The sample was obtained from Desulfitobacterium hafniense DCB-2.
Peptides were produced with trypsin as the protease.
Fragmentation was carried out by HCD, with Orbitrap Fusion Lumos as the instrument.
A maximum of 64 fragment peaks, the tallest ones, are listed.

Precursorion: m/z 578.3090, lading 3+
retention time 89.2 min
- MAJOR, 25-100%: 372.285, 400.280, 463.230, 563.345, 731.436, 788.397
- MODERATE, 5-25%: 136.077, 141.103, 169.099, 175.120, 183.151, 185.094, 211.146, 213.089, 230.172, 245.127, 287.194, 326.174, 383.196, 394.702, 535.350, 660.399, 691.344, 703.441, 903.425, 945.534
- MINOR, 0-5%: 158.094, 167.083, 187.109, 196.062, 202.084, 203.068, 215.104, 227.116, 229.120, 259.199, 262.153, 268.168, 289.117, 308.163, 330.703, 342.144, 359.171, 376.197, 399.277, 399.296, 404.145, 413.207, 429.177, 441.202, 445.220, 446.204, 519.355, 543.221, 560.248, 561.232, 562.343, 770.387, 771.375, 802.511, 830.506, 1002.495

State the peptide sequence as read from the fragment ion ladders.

For precursor m/z 578.3090 and charge 3+: neutral mass 1731.905 Da.

Reading from the C-terminal end, the y series starts at water plus a proton (19.018):
y1 175.120: +156.102 = R
y2 262.153: +87.033 = S
y3 376.197: +114.044 = N
y4 463.230: +87.033 = S
y6 691.344: +228.114 = a gap (could be D + L/I, or E + V, in either order)
y7 788.397: +97.053 = P
y8 903.425: +115.028 = D
y9 1002.495: +99.070 = V
From the final y ion to the full peptide (MH+): 730.42 = an unread stretch

For the b series, read from the N-terminus and start from a proton (1.007):
b1 287.194: +286.187 = G with the terminal +229.16
b2 400.280: +113.086 = L/I
b3 563.345: +163.065 = Y
b4 660.399: +97.054 = P
b5 731.436: +71.037 = A
b6 830.506: +99.070 = V
b7 945.534: +115.028 = D

Reading, N- to C-terminus: [+229.1629]-GLYPAVDP(228.114 Da)SNSR (unresolved stretches are given as masses). L = Leu or Ile.

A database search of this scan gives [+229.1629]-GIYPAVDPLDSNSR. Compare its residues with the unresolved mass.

LD weighs 228.111, for the gap of 228.114.
Total: 1731.899 Da calculated, 1731.905 Da from the precursor.

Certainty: 99%
Assigned peaks:
175.120 → y1
262.153 → y2
376.197 → y3
463.230 → y4
691.344 → y6
788.397 → y7
394.702 → y7(2+)
903.425 → y8
1002.495 → y9
287.194 → b1
400.280 → b2
563.345 → b3
660.399 → b4
731.436 → b5
830.506 → b6
945.534 → b7
158.094 → y1-NH3
245.127 → y2-NH3
359.171 → y3-NH3
445.220 → y4-H2O
446.204 → y4-NH3
560.248 → y5-H2O
561.232 → y5-NH3
770.387 → y7-H2O
771.375 → y7-NH3
259.199 → a1
372.285 → a2
535.350 → a3
703.441 → a5
802.511 → a6
141.103 → internal PA-CO
169.099 → internal PA
183.151 → internal PL-CO
185.094 → internal DP-CO
187.109 → internal VD-CO
202.084 → internal SN
203.068 → internal DS
211.146 → internal PL
213.089 → internal DP
215.104 → internal VD
229.120 → internal LD
268.168 → internal PAV
289.117 → internal SNS
326.174 → internal DPL
383.196 → internal PAVD
404.145 → internal DSNS
413.207 → internal PLDS
441.202 → internal DPLD
136.077 → immonium Y
230.172 → intact tag